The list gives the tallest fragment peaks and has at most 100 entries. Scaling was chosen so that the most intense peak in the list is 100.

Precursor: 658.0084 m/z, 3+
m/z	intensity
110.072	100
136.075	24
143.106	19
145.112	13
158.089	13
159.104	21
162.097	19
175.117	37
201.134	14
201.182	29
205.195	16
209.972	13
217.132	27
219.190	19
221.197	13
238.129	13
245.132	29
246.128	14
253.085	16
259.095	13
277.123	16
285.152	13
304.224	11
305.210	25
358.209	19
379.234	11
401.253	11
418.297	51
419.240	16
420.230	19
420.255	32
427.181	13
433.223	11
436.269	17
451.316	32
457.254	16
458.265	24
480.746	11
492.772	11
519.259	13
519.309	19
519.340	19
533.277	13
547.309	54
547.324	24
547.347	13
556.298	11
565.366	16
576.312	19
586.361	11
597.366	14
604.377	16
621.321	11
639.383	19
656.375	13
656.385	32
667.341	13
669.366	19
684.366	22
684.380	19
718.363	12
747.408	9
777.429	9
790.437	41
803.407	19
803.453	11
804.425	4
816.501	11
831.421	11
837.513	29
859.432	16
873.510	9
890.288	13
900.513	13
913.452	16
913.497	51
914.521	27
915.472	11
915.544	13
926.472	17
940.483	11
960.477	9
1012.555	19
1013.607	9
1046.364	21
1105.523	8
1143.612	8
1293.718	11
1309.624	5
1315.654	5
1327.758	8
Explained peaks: 175.12 [y1 +R] | 556.30 [y4 +AFY] | 669.37 [y5 +I] | 913.50 [y7 +PF] | 457.25 [y7++] | 1012.56 [y8 +V] | 547.31 [b2 +[iTRAQ8plex]-NQ] | 684.37 [b3 +H] | 831.42 [b4 +F] | 960.48 [b5 +E] | 480.75 [b5++] | 158.09 [y1-NH3] | 667.34 [b3-NH3] | 519.31 [a2] | 656.38 [a3] | 358.21 [int PFI] | 576.31 [int PFIAF] | 110.07 [imm(H)] | 136.08 [imm(Y)] | 305.21 [intact tag]
Best match: [iTRAQ8plex]-NQHFEVPFIAFYR [0.90]
Modifications: an iTRAQ 8-plex tag on the N-terminus; Elemental formula: C88[13C]7H134N23[15N]O22; Monoisotopic mass: 1971.0310 Da; Precursor error: -14.0 ppm; Cleavages seen: 8 of 12; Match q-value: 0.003; Protein: Transcription elongation factor spt6 (SUPT6H, A0ABI7ZA67); Protein positions: 366-378; Observed mass: 1971.003 Da; Order taken from the database: N1-Q2, P7-F8, A10-Y12

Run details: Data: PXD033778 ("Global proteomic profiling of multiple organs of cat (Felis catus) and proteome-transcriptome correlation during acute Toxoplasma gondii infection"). The sample originates from Felis catus. Sample conditions: time: 7 days post-infection. The proteins were cleaved with trypsin. Instrument used: TripleTOF 5600.